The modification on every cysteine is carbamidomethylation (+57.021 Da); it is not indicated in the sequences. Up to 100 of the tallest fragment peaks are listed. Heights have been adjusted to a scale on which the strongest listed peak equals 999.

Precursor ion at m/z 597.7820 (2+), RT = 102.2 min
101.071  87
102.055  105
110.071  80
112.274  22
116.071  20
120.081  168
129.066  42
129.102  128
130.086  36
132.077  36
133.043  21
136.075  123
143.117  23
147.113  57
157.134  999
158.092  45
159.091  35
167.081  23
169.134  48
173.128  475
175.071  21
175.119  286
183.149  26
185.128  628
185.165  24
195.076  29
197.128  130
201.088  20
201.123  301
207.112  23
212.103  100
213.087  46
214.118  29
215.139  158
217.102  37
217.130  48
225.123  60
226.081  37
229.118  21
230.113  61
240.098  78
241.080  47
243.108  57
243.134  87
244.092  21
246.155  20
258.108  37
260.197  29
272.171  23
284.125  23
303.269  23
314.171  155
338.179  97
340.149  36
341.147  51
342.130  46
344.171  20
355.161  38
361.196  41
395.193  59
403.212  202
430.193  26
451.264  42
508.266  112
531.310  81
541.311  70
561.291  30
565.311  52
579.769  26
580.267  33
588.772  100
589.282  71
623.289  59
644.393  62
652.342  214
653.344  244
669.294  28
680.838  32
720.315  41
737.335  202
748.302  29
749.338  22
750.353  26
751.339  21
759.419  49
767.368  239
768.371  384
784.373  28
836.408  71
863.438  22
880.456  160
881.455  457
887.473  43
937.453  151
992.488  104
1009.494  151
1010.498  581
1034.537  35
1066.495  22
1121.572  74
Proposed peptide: QETVNDFWR (0.99)
Modified residues: none
Elemental formula: C53H75N15O17
Calculated monoisotopic mass: 1193.5465 Da
Precursor mass error: +2.4 ppm
Explained intensity: 19%
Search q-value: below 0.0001
Protein's organism: Homo sapiens
Precursor neutral mass: 1193.549 Da
Assignments: 101.071: a1, 102.055: immonium E, 120.081: immonium F, 158.092: y1-17, 159.091: immonium W, 175.119: y1, 230.113: a2, 240.098: b2-18, 241.080: b2-17, 258.108: b2, 341.147: b3-18, 342.130: b3-17, 344.171: y2-17, 361.196: y2, 508.266: y3, 588.772: parent-18^2, 623.289: y4, 720.315: y5-17, 737.335: y5, 836.408: y6, 937.453: y7, 1066.495: y8

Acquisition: The sample is from Homo sapiens. Conditions of this sample: material: brain tissue; clinical group: idiopathic Parkinson's disease. Proteins were proteolysed with trypsin. Acquisition details: instrument Q Exactive HF, fragmentation HCD.